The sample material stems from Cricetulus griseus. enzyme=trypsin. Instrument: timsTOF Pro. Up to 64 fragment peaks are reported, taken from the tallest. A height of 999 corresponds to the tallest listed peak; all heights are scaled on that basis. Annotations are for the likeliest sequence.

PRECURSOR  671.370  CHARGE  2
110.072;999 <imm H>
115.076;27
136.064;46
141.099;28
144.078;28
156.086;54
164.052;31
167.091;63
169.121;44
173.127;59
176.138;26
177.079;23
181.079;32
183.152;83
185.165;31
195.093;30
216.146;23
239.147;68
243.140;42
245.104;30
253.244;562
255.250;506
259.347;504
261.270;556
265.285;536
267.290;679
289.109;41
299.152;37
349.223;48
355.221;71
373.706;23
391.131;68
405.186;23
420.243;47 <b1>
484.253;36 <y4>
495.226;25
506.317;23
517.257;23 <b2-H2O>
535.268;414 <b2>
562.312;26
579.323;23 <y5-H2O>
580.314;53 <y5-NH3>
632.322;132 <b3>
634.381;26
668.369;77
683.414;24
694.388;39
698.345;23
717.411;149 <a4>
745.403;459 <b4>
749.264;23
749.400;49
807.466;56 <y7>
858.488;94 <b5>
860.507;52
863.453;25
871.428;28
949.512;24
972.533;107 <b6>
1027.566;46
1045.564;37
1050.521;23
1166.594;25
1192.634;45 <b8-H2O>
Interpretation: [+304.2071]-DDPIINTHL (prob. 0.98)
Monoisotopic mass: 1340.7261 Da
Intensity explained: 34%
Cleavages seen: 6 of 8
Observed mass: 1340.725 Da
Specificity: one end was not made by the enzyme
Residues the ladder does not order: T7-L9